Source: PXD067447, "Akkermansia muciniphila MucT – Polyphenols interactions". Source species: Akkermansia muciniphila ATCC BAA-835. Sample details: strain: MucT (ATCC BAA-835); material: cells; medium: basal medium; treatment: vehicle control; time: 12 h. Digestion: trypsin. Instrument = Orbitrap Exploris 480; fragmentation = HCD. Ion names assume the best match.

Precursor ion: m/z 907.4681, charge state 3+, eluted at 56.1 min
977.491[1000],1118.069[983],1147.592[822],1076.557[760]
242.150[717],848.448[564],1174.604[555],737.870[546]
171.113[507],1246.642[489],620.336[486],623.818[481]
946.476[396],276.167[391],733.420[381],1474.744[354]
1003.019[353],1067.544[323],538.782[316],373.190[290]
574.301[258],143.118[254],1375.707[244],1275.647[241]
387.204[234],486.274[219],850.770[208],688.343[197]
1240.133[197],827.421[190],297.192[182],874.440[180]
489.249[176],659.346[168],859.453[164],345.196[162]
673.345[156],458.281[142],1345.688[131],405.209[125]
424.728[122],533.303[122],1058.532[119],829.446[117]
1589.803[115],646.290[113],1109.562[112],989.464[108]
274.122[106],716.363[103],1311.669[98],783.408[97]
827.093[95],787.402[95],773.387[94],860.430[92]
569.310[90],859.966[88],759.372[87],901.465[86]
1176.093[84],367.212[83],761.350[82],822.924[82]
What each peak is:
143.118,a_2
171.113,b_2
242.150,b_3
274.122,int AAM
276.167,y_2
345.196,a_4
367.212,y_6^2
373.190,b_4
387.204,int AAML
405.209,y_3
424.728,y_7^2
458.281,a_5
486.274,b_5
489.249,y_8^2
533.303,y_4
538.782,y_9^2
569.310,b_6-H2O
574.301,y_10^2
620.336,y_5
623.818,b_11^2
673.345,b_12^2
716.363,b_7
733.420,y_6
737.870,b_13^2
787.402,b_14^2
822.924,b_15^2
829.446,b_8
848.448,y_7
850.770,y_22^3
859.453,y_15^2
874.440,y_23^3
901.465,p-H2O^3
946.476,y_16^2
977.491,y_8
1003.019,y_17^2
1067.544,y_18^2
1076.557,y_9
1118.069,y_19^2
1147.592,y_10
1174.604,y_20^2
1240.133,y_21^2
1275.647,y_22^2
1345.688,b_12
1375.707,y_12
1589.803,y_14
Sequence: VAAMLTELC(+71.04)KDVEVAVEDISKETR
Probability: 0.90
Alternative assignments: none close
Chemical formula: C115H198N30O41S2; Precursor mass error: +1.9 ppm; Matched intensity: 83%; Protein: Transcriptional regulator, MarR family with acetyltransferase activity (Amuc_0834, B2UQD2); Neutral mass: 2719.382 Da